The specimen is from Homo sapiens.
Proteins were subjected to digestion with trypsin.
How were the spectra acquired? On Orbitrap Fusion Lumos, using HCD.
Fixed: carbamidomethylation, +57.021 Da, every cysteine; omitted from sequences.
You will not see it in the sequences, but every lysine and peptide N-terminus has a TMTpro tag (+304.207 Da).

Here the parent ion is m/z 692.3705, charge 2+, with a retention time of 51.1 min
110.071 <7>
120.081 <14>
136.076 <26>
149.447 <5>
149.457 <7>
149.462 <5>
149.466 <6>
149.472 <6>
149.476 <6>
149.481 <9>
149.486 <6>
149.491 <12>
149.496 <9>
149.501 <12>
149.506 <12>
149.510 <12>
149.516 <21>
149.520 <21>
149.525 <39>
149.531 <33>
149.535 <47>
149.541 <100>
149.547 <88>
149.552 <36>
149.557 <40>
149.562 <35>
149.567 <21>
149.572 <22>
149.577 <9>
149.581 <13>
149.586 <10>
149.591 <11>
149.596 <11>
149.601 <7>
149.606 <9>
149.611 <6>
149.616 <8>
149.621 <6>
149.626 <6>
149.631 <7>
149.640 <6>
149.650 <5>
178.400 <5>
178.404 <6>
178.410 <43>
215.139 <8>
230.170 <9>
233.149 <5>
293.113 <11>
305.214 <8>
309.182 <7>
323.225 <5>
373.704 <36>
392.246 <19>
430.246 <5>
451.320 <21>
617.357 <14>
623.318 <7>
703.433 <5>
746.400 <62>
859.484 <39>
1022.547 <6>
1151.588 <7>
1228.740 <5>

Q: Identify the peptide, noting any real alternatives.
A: SPQELYELT, 0.99

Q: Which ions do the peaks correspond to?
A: 233.149: y2 +LT, 392.246: b1 +S, 617.357: b3 +PQ, 746.400: b4 +E, 859.484: b5 +L, 1022.547: b6 +Y, 1151.588: b7 +E, 215.139: y2-18, 136.076: Imm-Y, 305.214: tag ion